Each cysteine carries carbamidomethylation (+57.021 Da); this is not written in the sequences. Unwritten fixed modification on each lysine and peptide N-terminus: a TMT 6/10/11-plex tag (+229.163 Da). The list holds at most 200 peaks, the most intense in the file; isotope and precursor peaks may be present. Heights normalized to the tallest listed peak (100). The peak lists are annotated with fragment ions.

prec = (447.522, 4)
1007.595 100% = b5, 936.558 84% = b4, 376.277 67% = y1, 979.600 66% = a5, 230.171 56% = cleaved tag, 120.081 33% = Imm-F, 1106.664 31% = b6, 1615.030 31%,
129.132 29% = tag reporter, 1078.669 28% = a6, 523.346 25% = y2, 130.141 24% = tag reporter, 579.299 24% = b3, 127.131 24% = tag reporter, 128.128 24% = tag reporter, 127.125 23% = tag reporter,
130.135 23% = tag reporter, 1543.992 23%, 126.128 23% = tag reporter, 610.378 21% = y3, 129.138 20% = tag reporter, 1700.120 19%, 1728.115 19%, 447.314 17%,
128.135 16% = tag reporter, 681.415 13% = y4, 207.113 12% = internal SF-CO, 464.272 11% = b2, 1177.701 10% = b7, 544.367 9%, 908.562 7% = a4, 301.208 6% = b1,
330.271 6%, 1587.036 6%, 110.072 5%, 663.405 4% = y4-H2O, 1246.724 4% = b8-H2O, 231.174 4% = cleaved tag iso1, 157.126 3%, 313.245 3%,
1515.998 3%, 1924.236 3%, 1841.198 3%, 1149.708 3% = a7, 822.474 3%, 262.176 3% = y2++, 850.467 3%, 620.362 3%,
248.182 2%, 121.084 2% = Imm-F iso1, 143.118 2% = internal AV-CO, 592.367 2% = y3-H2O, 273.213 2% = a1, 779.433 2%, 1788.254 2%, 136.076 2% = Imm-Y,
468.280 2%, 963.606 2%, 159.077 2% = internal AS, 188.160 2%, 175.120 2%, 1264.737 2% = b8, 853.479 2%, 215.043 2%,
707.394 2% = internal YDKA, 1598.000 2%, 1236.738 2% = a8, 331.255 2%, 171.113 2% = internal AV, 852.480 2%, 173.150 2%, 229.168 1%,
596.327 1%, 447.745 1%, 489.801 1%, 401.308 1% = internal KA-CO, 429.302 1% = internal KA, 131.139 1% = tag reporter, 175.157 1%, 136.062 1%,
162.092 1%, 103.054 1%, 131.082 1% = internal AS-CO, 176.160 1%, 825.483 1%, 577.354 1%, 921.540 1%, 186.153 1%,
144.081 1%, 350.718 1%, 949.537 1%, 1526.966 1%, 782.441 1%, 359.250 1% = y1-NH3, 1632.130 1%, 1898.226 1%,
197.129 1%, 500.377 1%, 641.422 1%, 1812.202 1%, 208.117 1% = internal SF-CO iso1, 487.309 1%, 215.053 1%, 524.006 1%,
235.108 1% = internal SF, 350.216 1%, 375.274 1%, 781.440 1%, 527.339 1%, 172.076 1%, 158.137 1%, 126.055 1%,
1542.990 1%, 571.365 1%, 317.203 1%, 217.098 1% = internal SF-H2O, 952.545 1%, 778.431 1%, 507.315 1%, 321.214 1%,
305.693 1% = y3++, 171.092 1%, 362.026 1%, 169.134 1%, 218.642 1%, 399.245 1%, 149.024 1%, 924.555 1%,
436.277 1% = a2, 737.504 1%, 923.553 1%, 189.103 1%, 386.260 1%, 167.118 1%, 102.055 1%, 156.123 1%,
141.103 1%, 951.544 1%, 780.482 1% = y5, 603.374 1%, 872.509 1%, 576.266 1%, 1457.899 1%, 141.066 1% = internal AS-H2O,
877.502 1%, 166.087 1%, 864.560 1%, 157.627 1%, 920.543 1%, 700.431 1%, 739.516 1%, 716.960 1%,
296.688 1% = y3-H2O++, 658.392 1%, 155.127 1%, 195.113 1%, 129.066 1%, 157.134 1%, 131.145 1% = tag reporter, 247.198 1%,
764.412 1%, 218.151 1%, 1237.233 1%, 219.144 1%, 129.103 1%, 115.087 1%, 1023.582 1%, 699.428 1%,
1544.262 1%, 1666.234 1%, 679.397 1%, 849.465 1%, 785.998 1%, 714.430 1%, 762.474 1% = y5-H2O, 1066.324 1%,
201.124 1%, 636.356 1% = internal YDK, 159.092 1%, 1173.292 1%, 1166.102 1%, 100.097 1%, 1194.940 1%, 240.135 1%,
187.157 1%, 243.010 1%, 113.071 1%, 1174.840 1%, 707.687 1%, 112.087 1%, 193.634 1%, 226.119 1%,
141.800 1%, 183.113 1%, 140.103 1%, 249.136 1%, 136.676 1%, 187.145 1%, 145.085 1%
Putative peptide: AYDKAVASFK
Chance of being right: 0.99
Mods: only the fixed ones
Bond coverage: 9 of 9
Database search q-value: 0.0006
Protein match: Survival motor neuron protein (SMN1, Q16637)
Residues: 42-51
Protein's organism: Homo sapiens
Observed mass: 1786.059 Da
Order taken from the database: none

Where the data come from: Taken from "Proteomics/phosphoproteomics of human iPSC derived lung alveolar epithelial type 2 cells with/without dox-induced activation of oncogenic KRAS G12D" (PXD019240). Species of origin: Homo sapiens. Sample conditions: strain: iPSC line with NKX2-1 GFP and SFTPC tdTomato reporters; material: iPSC-derived alveolar epithelial type 2 cells; genotype: doxycycline-inducible KRAS G12D in AAVS1; extract: whole proteome; tmt mix: doxycycline vs vehicle. Protease used: trypsin. The experiment used Q Exactive HF-X as its mass spectrometer. Multiply charged fragments may be listed at their singly charged m/z, since the data were charge-deconvoluted.